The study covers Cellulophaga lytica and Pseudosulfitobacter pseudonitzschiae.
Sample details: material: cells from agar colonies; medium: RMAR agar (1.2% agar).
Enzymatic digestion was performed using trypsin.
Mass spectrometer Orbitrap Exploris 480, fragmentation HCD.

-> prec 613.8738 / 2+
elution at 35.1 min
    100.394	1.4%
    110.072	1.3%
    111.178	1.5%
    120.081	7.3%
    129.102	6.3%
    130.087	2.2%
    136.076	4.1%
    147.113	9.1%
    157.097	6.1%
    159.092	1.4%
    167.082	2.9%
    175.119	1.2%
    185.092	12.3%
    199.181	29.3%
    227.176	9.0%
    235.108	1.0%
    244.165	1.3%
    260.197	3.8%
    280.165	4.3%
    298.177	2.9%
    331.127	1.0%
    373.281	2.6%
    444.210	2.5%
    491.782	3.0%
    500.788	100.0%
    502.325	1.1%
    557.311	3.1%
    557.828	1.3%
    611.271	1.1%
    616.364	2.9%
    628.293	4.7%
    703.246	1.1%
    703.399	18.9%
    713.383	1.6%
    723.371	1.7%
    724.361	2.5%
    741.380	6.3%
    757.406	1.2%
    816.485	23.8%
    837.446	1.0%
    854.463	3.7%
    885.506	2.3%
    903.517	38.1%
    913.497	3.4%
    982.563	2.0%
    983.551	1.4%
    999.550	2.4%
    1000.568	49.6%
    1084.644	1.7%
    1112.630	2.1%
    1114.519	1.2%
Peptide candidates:
1. LLPSLSNELLK | almost certain
Molecular formula: C56H99N13O17; Precursor mass error: +4.0 ppm; Share of listed intensity explained: 87%; Backbone bonds with an ion: 9 of 10; Peptide ends: one end was not made by the enzyme; Order not fixed by the main ion series: none
Fragment annotation: 129.102 (y1-H2O) | 130.087 (y1-NH3) | 147.113 (y1) | 157.097 (int PS-CO) | 167.082 (int PS-H2O) | 185.092 (int PS) | 199.181 (a2) | 227.176 (b2) | 260.197 (y2) | 280.165 (int LPS-H2O) | 298.177 (int LPS) | 331.127 (int SNE) | 373.281 (y3) | 444.210 (int LSNE) | 491.782 (y9-H2O++) | 500.788 (y9++) | 502.325 (y4) | 616.364 (y5) | 628.293 (int PSLSNE) | 703.399 (y6) | 816.485 (y7) | 854.463 (b8) | 885.506 (y8-H2O) | 903.517 (y8) | 982.563 (y9-H2O) | 1000.568 (y9)